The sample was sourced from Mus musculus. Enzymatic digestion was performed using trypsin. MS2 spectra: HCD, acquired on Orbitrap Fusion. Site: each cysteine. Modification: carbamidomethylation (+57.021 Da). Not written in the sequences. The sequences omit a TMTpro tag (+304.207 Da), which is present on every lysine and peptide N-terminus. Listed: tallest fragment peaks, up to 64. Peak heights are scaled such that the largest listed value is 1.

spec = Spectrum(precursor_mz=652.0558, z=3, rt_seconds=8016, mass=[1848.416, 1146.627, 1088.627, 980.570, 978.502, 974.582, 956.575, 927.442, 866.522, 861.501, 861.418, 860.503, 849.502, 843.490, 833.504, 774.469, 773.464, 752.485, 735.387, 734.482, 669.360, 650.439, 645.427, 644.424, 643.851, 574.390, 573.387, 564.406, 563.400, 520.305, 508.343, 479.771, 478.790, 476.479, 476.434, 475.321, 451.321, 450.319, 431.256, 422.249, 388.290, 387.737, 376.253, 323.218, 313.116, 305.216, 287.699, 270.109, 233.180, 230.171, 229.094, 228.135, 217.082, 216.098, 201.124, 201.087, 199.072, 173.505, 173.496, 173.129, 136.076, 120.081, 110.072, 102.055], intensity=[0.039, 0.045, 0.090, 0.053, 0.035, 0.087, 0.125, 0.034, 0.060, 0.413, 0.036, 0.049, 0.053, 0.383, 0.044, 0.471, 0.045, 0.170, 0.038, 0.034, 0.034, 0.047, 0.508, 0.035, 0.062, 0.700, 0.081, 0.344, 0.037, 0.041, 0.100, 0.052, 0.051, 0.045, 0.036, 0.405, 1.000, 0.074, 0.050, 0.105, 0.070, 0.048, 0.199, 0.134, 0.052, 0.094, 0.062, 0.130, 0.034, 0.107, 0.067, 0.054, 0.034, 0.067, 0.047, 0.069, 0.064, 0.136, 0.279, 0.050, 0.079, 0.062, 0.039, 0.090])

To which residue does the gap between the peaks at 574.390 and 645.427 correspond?
A gap of 71.037 fits alanine (A), residue mass 71.037.

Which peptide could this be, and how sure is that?
  AVVAESLNNTSIK (near certain, 99%)

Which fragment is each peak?
102.055: immonium E
173.129: internal SL-CO
199.072: internal ES-H2O
201.087: internal AE
201.124: internal SL
216.098: internal NT
217.082: internal ES
228.135: internal LN
229.094: internal NN
305.216: whole tag
376.253: b1
451.321: y1
475.321: b2
564.406: y2
574.390: b3
645.427: b4
734.482: y4-H2O
752.485: y4
774.469: b5
833.504: a6
843.490: b6-H2O
849.502: y5-NH3
861.501: b6
866.522: y5
956.575: b7-H2O
974.582: b7
980.570: y6
1088.627: b8